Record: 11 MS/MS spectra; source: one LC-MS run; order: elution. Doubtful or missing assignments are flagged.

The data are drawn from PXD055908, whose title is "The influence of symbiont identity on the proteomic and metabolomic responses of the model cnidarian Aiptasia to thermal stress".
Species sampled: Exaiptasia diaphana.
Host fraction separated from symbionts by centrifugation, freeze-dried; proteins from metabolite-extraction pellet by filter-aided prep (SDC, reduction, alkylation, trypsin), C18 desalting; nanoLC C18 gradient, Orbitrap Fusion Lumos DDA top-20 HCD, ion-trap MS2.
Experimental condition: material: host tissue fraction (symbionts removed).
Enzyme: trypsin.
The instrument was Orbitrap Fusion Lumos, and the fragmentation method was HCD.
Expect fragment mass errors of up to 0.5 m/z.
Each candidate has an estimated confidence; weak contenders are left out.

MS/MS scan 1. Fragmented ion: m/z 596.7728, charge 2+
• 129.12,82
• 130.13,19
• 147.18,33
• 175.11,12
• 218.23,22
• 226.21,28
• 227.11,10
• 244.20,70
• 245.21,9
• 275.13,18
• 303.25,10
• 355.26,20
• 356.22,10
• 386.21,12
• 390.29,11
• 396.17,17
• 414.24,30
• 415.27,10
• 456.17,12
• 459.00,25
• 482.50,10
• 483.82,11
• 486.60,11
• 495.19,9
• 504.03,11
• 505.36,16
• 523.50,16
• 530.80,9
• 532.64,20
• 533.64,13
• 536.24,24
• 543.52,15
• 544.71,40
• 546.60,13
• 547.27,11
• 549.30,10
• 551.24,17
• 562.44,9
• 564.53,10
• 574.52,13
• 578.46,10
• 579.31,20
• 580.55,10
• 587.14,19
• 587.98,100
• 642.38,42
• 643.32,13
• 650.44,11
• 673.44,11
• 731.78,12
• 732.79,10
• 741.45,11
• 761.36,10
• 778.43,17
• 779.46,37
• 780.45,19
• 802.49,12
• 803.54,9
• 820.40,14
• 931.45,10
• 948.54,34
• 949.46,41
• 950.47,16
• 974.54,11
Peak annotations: 147.18 is y(1) | 244.20 is y(2) | 642.38 is y(6) | 779.46 is y(7) | 390.29 is y(7) 2+ | 459.00 is y(8) 2+ | 414.24 is b(3) | 551.24 is b(4) | 820.40 is b(7) | 949.46 is b(8) | 129.12 is y(1)-H2O | 226.21 is y(2)-H2O | 355.26 is y(3)-H2O | 396.17 is b(3)-H2O | 802.49 is b(7)-H2O | 931.45 is b(8)-H2O | 386.21 is a(3) | 587.98 is precursor-H2O 2+ | 415.27 is b(3) iso1 | 643.32 is y(6) iso1 | 780.45 is y(7) iso1 | 950.47 is b(8) iso1
Possible sequences:
- EFHHGPDEPK | 99%
Precursor error: +0.1 ppm
Matched intensity: 53%
Protein match: Endoplasmic reticulum resident protein 44 (A0A913YFV5)

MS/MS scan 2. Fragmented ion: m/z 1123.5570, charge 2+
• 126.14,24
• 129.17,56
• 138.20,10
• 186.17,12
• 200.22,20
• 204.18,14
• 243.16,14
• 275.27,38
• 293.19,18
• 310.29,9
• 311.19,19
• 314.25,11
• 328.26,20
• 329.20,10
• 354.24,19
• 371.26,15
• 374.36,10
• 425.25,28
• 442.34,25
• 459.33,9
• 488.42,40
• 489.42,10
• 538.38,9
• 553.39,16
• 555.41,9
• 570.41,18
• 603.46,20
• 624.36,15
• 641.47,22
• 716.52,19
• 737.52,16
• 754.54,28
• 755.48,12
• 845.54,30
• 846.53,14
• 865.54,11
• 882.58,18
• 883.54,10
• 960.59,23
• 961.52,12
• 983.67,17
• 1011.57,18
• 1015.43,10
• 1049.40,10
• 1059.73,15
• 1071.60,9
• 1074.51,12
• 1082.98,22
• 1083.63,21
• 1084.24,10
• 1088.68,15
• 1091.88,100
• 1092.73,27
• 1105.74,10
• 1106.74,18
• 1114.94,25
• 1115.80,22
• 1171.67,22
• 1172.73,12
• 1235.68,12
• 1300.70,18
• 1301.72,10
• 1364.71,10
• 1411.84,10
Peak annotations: 275.27 is y(2) | 374.36 is y(3) | 488.42 is y(4) | 603.46 is y(5) | 716.52 is y(6) | 845.54 is y(7) | 960.59 is y(8) | 1088.68 is y(9) | 1235.68 is y(10) | 1364.71 is y(11) | 200.22 is b(2) | 328.26 is b(3) | 442.34 is b(4) | 570.41 is b(5) | 641.47 is b(6) | 754.54 is b(7) | 882.58 is b(8) | 1011.57 is b(9) | 129.17 is y(1)-H2O | 1071.60 is y(9)-NH3 | 310.29 is b(3)-H2O | 311.19 is b(3)-NH3 | 425.25 is b(4)-NH3 | 553.39 is b(5)-NH3 | 624.36 is b(6)-NH3 | 737.52 is b(7)-NH3 | 865.54 is b(8)-NH3 | 489.42 is y(4) iso1 | 755.48 is b(7) iso1 | 846.53 is y(7) iso1 | 883.54 is b(8) iso1 | 961.52 is y(8) iso1
Possible sequences:
- AKQNQALQEM[Oxidation]QDELDNVKK | 99%
Precursor error: -0.6 ppm
Matched intensity: 53%

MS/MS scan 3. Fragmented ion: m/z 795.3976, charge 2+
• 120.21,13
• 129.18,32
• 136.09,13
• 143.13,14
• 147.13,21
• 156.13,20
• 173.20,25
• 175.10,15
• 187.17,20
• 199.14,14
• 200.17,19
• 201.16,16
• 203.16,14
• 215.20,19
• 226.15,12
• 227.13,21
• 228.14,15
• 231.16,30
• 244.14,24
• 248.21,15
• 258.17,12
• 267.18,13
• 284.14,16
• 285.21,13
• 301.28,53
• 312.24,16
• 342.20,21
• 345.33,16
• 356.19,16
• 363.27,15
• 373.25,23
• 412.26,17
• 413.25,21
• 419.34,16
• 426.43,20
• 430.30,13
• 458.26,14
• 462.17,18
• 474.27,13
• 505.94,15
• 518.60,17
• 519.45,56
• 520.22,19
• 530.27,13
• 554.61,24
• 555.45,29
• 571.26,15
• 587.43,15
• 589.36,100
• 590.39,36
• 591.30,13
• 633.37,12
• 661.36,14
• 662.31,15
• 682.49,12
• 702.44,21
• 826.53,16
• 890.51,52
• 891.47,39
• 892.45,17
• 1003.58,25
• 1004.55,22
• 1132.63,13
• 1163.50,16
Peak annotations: 147.13 is y(1) | 248.21 is y(2) | 363.27 is y(3) | 589.36 is y(5) | 702.44 is y(6) | 890.51 is y(8) | 1003.58 is y(9) | 1132.63 is y(10) | 215.20 is b(2) | 458.26 is b(4) | 587.43 is b(5) | 129.18 is y(1)-H2O | 231.16 is y(2)-NH3 | 474.27 is y(4)-H2O | 312.24 is b(3)-H2O | 187.17 is a(2) | 430.30 is a(4) | 590.39 is y(5) iso1
Possible sequences:
- LTDQEISTLPEDTK | 99%
Precursor error: -1.6 ppm
Matched intensity: 35%
Protein match: Prefoldin subunit 1 (A0A913WUX3)

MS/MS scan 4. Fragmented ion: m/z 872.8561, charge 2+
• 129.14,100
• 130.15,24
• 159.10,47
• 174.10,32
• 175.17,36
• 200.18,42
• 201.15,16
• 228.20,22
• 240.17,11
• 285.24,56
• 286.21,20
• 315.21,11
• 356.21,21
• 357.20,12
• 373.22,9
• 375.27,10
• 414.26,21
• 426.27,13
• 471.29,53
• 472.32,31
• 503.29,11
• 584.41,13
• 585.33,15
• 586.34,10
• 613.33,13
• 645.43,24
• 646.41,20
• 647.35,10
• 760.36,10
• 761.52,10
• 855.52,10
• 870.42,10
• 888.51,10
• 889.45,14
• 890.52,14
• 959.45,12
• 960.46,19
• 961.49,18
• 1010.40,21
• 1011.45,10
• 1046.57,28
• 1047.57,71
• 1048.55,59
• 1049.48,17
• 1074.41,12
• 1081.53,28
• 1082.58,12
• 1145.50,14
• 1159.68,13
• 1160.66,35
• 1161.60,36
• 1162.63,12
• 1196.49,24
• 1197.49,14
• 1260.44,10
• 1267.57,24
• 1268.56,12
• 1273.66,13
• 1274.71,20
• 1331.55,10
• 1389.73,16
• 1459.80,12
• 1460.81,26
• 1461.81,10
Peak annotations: 175.17 is y(1) | 613.33 is y(4) | 870.42 is y(6) | 1074.41 is y(8) | 1145.50 is y(9) | 1260.44 is y(10) | 1331.55 is y(11) | 228.20 is b(2) | 414.26 is b(3) | 200.18 is a(2) | 159.10 is immonium W
Possible sequences:
- NLWADAGM[Oxidation]QEC[Carbamidomethyl]YDR | 90%
Precursor error: -0.3 ppm
Matched intensity: 17%
Protein match: Guanine nucleotide-binding protein subunit alpha (A0A913Y0F6)

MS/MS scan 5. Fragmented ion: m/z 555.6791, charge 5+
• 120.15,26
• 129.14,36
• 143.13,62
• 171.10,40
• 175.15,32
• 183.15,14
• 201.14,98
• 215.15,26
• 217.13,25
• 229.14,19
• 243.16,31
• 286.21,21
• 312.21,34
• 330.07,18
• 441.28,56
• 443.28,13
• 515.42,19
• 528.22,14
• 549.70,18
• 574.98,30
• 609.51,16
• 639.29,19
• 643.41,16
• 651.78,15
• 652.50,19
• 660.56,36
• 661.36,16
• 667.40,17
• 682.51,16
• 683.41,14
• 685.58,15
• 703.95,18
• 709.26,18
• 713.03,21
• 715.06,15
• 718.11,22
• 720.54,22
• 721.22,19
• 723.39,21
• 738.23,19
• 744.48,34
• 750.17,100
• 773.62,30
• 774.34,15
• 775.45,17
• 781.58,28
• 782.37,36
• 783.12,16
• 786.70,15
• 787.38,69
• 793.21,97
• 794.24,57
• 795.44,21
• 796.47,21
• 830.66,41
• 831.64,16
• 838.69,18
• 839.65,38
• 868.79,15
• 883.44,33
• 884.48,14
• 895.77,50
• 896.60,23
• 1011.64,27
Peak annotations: 175.15 is y(1) | 312.21 is y(2) | 441.28 is y(3) | 667.40 is y(5) | 796.47 is y(6) | 883.44 is y(7) | 1011.64 is y(8) | 574.98 is y(9) 2+ | 718.11 is y(12) 2+ | 782.37 is y(13) 2+ | 895.77 is y(15) 2+ | 830.66 is y(22) 3+ | 171.10 is b(2) | 286.21 is b(3) | 528.22 is b(5) | 143.13 is a(2) | 660.56 is b(19) 3+ or y(11) 2+ | 884.48 is y(7) iso1
Possible sequences:
- VADIESAGNKLIEDGNHQSELIEHR | 99%
Precursor error: -1.4 ppm
Matched intensity: 32%
Protein match: Spectrin alpha chain (A0A913XIN2)

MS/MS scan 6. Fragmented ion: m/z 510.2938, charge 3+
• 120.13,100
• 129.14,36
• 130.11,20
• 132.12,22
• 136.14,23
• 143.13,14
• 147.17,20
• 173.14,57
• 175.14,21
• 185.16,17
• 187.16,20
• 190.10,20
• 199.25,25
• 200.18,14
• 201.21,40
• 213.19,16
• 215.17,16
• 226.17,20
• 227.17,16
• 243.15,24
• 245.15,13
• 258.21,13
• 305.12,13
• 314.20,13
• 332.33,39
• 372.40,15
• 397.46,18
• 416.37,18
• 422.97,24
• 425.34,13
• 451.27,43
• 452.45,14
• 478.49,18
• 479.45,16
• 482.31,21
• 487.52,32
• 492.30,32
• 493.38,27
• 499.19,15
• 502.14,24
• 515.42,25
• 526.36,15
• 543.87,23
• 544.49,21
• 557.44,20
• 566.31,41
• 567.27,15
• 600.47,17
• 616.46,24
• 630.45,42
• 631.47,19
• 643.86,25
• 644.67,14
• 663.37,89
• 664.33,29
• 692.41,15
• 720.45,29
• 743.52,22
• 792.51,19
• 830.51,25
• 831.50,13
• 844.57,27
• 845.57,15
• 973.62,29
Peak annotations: 147.17 is y(1) | 416.37 is y(3) | 515.42 is y(4) | 258.21 is y(4) 2+ | 630.45 is y(5) | 743.52 is y(6) | 372.40 is y(6) 2+ | 844.57 is y(7) | 422.97 is y(7) 2+ | 973.62 is y(8) | 487.52 is y(8) 2+ | 543.87 is y(9) 2+ | 600.47 is y(10) 2+ | 643.86 is y(11) 2+ | 243.15 is b(2) | 557.44 is b(10) 2+ | 129.14 is y(1)-H2O | 226.17 is b(2)-NH3 | 215.17 is a(2) | 631.47 is y(5) iso1 | 845.57 is y(7) iso1
Possible sequences:
- NQSLLETLDVLRK | 99%
Precursor error: -1.6 ppm
Matched intensity: 31%
Protein match: ELMO domain-containing protein (A0A913XVP0)

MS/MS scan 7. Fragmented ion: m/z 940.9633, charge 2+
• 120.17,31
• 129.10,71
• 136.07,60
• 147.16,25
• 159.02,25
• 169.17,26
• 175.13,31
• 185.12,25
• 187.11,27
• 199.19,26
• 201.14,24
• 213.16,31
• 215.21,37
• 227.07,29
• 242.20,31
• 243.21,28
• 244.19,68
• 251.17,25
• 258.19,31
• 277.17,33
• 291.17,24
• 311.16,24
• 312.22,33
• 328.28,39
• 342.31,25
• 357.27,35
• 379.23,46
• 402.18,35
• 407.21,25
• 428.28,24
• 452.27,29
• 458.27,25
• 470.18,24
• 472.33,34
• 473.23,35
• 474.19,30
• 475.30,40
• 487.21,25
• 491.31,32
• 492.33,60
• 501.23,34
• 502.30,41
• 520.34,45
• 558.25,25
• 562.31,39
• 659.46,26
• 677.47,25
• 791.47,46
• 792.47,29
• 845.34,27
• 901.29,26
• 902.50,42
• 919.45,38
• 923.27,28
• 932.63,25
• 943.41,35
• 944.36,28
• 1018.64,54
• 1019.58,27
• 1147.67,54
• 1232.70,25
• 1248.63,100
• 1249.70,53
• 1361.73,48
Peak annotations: 147.16 is y(1) | 291.17 is y(3) | 491.31 is y(5) | 562.31 is y(6) | 677.47 is y(7) | 791.47 is y(8) | 919.45 is y(9) | 1018.64 is y(10) | 1147.67 is y(11) | 1248.63 is y(12) | 1361.73 is y(13) | 129.10 is b(2) | 244.19 is b(3) | 407.21 is b(4) | 520.34 is b(5) | 659.46 is y(7)-H2O | 227.07 is b(3)-NH3 | 502.30 is b(5)-H2O | 845.34 is b(8)-H2O | 379.23 is a(4) | 492.33 is a(5) | 136.07 is immonium Y | 792.47 is y(8) iso1 | 1019.58 is y(10) iso1 | 1249.70 is y(12) iso1
Possible sequences:
- GADYLITEVQNDASLGSK | 99%
Precursor error: -2.3 ppm
Matched intensity: 49%
Protein match: Pyruvate kinase (A0A913XAE5)

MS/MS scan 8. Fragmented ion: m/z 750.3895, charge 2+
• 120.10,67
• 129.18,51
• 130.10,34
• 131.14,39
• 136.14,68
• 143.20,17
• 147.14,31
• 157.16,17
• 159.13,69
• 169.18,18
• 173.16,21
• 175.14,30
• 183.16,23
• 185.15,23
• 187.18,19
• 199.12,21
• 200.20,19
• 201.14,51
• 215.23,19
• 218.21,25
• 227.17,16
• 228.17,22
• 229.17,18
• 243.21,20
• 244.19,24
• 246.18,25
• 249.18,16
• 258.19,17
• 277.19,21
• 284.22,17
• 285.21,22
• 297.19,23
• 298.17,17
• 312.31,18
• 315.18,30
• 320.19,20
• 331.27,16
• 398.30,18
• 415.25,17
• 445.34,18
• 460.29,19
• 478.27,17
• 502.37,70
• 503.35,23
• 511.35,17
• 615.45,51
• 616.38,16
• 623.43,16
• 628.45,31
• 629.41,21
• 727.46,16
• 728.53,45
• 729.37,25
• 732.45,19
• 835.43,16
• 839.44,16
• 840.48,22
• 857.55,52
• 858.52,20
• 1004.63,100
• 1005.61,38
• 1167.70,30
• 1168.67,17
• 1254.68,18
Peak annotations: 147.14 is y(1) | 331.27 is y(3) | 445.34 is y(4) | 502.37 is y(5) | 615.45 is y(6) | 728.53 is y(7) | 857.55 is y(8) | 1004.63 is y(9) | 1167.70 is y(10) | 1254.68 is y(11) | 159.13 is b(2) | 246.18 is b(3) | 129.18 is y(1)-H2O | 201.14 is y(2)-NH3 | 228.17 is b(3)-H2O | 315.18 is b(4)-H2O | 478.27 is b(5)-H2O | 131.14 is a(2) | 218.21 is y(2) or a(3) | 120.10 is immonium F | 136.14 is immonium Y | 503.35 is y(5) iso1 | 616.38 is y(6) iso1 | 729.37 is y(7) iso1 | 858.52 is y(8) iso1 | 1005.61 is y(9) iso1 | 1168.67 is y(10) iso1
Possible sequences:
- SASSYFELLGNIAK | 99%
Precursor error: -1.5 ppm
Matched intensity: 58%
Protein match: Thioredoxin domain-containing protein (A0A913YAP3)

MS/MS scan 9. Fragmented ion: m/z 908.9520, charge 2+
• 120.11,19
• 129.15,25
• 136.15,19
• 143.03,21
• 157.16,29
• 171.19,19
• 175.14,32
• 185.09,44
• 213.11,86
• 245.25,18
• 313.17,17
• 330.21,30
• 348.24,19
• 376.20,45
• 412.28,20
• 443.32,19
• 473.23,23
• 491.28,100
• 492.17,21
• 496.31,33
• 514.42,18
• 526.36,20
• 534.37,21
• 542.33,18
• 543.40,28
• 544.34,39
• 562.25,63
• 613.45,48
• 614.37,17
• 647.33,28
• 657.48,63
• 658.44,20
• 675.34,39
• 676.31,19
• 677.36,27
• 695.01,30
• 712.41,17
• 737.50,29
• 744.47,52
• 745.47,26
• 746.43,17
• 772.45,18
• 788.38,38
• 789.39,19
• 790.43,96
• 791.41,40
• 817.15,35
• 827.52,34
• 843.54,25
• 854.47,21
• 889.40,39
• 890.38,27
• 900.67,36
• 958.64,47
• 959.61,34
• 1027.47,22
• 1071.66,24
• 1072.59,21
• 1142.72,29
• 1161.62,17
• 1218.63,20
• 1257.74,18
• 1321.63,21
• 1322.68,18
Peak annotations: 175.14 is y(1) | 677.36 is y(5) | 790.43 is y(6) | 1321.63 is y(10) | 496.31 is b(4) | 1027.47 is b(8) | 514.42 is b(8) 2+ | 157.16 is y(1)-H2O | 772.45 is y(6)-H2O | 120.11 is immonium F | 791.41 is y(6) iso1 | 1322.68 is y(10) iso1
Possible sequences:
- [Gln->pyro-Glu]-QRLDEC[Carbamidomethyl]LELQLFNR | 60%
- RQQEAAAGNTLSVC[Carbamidomethyl]SPK | 10%

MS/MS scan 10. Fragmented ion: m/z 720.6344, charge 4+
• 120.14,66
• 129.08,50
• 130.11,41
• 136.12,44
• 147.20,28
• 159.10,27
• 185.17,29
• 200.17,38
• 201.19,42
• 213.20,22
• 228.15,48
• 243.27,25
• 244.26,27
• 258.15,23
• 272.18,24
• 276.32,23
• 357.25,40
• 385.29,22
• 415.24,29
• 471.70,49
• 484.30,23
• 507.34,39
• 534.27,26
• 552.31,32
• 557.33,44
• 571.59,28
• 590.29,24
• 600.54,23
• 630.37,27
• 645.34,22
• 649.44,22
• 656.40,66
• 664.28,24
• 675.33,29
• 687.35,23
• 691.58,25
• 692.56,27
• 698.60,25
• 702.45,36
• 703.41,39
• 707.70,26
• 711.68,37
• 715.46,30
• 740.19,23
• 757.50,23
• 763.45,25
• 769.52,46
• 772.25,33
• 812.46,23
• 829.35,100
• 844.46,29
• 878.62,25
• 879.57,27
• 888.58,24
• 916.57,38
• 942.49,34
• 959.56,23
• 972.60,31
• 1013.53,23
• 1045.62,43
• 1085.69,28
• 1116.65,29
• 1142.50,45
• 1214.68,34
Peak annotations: 147.20 is y(1) | 600.54 is y(10) 2+ | 707.70 is y(12) 2+ | 772.25 is y(13) 2+ | 878.62 is y(15) 2+ | 942.49 is y(16) 2+ | 1142.50 is y(20) 2+ | 272.18 is b(3) | 385.29 is b(4) | 484.30 is b(5) | 812.46 is y(14)-H2O 2+ | 129.08 is a(2) or y(1)-H2O | 244.26 is y(4) 2+ or a(3)
Possible sequences:
- VGDIVIEVNGQNVETLTHM[Oxidation]EVVNLIK | 99%
Precursor error: -0.9 ppm
Matched intensity: 18%
Protein match: PDZ domain-containing protein (A0A913X7D8)

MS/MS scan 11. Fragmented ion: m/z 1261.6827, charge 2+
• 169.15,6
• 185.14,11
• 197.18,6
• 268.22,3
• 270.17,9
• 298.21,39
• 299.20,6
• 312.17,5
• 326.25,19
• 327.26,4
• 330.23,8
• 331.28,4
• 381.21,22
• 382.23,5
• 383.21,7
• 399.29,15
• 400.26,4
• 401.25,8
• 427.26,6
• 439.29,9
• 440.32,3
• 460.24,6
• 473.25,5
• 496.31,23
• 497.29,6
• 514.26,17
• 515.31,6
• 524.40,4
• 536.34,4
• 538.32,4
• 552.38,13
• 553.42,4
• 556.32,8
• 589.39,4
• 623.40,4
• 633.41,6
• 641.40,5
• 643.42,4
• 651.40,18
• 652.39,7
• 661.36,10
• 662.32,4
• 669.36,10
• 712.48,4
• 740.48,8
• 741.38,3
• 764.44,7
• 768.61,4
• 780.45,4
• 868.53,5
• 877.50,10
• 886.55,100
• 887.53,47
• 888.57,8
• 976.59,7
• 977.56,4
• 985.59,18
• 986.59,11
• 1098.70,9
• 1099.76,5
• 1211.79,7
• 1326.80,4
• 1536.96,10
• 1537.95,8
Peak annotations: 331.28 is y(3) | 460.24 is y(4) | 589.39 is y(5) | 886.55 is y(8) | 985.59 is y(9) | 1098.70 is y(10) | 1211.79 is y(11) | 1326.80 is y(12) | 1536.96 is y(14) | 185.14 is b(2) | 298.21 is b(3) | 399.29 is b(4) | 514.26 is b(5) | 661.36 is b(6) | 868.53 is y(8)-H2O | 381.21 is b(4)-H2O | 496.31 is b(5)-H2O | 643.42 is b(6)-H2O | 740.48 is b(7)-H2O | 270.17 is a(3) | 633.41 is a(6) | 400.26 is b(4) iso1 | 515.31 is b(5) iso1 | 662.32 is b(6) iso1 | 887.53 is y(8) iso1 | 1099.76 is y(10) iso1
Possible sequences:
- [Acetyl]-AALTDFPVEPLDLLVPSLEELAK | 99%
Precursor error: -2.3 ppm
Matched intensity: 61%
Protein match: DUF1907 domain-containing protein (A0A913WV67)